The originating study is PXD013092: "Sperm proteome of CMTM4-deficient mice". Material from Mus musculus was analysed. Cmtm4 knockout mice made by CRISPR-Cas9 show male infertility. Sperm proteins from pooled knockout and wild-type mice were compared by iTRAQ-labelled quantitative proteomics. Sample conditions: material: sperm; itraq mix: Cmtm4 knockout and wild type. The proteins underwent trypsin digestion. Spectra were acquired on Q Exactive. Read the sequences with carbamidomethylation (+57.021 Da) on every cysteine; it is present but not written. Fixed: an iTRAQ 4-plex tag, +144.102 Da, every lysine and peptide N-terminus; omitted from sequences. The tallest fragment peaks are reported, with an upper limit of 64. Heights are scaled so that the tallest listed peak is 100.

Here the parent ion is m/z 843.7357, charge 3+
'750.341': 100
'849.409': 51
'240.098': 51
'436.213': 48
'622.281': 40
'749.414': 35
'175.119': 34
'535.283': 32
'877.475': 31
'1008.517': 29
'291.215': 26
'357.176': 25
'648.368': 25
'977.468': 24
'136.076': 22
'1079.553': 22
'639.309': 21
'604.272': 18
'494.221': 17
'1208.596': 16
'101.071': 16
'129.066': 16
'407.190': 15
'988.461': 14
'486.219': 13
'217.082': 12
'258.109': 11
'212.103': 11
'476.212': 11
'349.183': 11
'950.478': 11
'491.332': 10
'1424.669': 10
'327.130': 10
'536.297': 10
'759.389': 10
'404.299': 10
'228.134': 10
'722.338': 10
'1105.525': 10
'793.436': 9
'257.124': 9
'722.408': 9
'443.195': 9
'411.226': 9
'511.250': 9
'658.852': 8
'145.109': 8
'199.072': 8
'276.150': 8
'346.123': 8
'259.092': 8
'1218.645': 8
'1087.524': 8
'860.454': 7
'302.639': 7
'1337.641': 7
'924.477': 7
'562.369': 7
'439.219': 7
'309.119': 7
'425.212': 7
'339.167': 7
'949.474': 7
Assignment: MMSQQVQQSEEAMQTLVSSSR
Confidence: very high, 99%
Mods: only the fixed ones
Elemental formula: C98[13C]3H173N30[15N]O38S3
Theoretical neutral mass: 2528.1791 Da
Precursor mass error: +2.4 ppm
Matched intensity: 64%
Backbone bonds with an ion: 19 of 20
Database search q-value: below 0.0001
From protein: Vesicle transport protein SEC20 (Bnip1, Q6QD59)
Precursor neutral mass: 2528.185 Da
Residues whose order the peaks leave open: none
Fragment ions: imm. Q = 101.07, whole tag = 145.11, y1 = 175.12, internal SE-H2O = 199.07, internal SE = 217.08, internal QV = 228.13, internal QQ = 257.12, internal EE = 259.09, b1 = 276.15, internal SEE = 346.12, y3 = 349.18, b2 = 407.19, y4 = 436.21, b3-H2O = 476.21, b3 = 494.22, y5 = 535.28, b4-H2O = 604.27, b4 = 622.28, y6 = 648.37, y7 = 749.41, b5 = 750.34, b6 = 849.41, y8-NH3 = 860.45, y8 = 877.48, a7 = 949.47, b7 = 977.47, y9 = 1008.52, y10 = 1079.55, b8-H2O = 1087.52, b8 = 1105.53, y11 = 1208.60, y12 = 1337.64, y13 = 1424.67